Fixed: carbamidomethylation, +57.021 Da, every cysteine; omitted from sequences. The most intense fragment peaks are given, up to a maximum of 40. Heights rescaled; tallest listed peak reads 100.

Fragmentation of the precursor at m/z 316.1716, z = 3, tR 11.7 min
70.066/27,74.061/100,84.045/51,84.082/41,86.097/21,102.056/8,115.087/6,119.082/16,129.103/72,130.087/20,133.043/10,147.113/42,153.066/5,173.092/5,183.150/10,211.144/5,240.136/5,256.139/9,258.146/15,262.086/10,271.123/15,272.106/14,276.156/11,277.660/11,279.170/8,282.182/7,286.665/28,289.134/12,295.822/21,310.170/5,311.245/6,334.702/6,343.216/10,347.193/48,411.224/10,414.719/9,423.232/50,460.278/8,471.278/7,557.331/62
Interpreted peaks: 74.061 = y1^2, 129.103 = y1-H2O, 557.331 = y5, 84.045 = E-H2O immonium, 423.232 = y7^2, 347.193 = y3, 147.113 = y1, 84.082 = K-NH3 immonium, 70.066 = P immonium, 86.097 = L/I immonium, 130.087 = y1-NH3, 258.146 = y2-H2O, 289.134 = internal CK, 276.156 = y2, 133.043 = C(cam) immonium, 343.216 = y6^2, 411.224 = internal PIAE, 183.150 = internal PI-CO, 262.086 = b2, 414.719 = y7-NH3^2, 460.278 = y4, 279.170 = y5^2, 102.056 = E immonium, 282.182 = internal PIA, 334.702 = y6-NH3^2, 211.144 = internal PI, 310.170 = prec-H2O^3
Peptide: TCKPIAEK, 99%
Mods: only the fixed ones
Chemical formula: C40H71N11O13S
Mass error: -2.5 ppm
Cleavages seen: 7 of 7
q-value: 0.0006
From protein: Fibronectin (FN1, P02751)
Position in protein: 178-185
Observed mass: 945.493 Da

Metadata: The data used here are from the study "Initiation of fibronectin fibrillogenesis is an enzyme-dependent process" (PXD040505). The biological source of the sample is Homo sapiens. The sample was digested using trypsin. Frag. method: HCD.